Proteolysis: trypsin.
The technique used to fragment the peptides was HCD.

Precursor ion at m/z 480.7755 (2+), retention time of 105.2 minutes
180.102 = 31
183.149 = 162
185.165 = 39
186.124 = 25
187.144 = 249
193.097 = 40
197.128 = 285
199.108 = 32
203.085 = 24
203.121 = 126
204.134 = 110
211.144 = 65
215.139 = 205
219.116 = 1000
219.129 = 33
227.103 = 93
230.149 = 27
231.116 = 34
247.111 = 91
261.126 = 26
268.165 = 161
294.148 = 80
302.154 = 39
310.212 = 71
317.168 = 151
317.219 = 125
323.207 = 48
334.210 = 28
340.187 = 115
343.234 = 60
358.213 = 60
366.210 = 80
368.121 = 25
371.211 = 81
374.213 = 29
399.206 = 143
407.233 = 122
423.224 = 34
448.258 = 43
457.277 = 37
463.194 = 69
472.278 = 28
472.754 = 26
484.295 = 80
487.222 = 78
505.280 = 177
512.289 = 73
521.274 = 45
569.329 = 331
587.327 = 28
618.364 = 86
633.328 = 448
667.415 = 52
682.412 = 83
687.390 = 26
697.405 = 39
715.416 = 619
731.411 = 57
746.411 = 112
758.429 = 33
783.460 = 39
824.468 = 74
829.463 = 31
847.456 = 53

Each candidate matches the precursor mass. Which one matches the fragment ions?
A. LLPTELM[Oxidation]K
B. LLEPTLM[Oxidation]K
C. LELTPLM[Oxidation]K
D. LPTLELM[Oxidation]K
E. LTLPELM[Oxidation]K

E, i.e. LTLPELM[Oxidation]K.

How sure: 0.99
Annotation:
187.144,a2
197.128,b2-H2O
215.139,b2
230.149,y2-CH4SO
294.148,y2
310.212,b3-H2O
317.168,y5(2+)
340.187,int(LPE)
343.234,y3-CH4SO
407.233,y3
472.278,y4-CH4SO
487.222,int(PELM[Oxidation])
569.329,y5-CH4SO
633.328,y5
682.412,y6-CH4SO
746.411,y6
783.460,y7-CH4SO
847.456,y7
Probable second peptide in the scan: M[Oxidation]VPLGMLGK/2 at m/z 481.26, with y2 204.134, b2 247.111, y3 317.219, y4 448.258, y5 505.280, y6 618.364, y7 715.416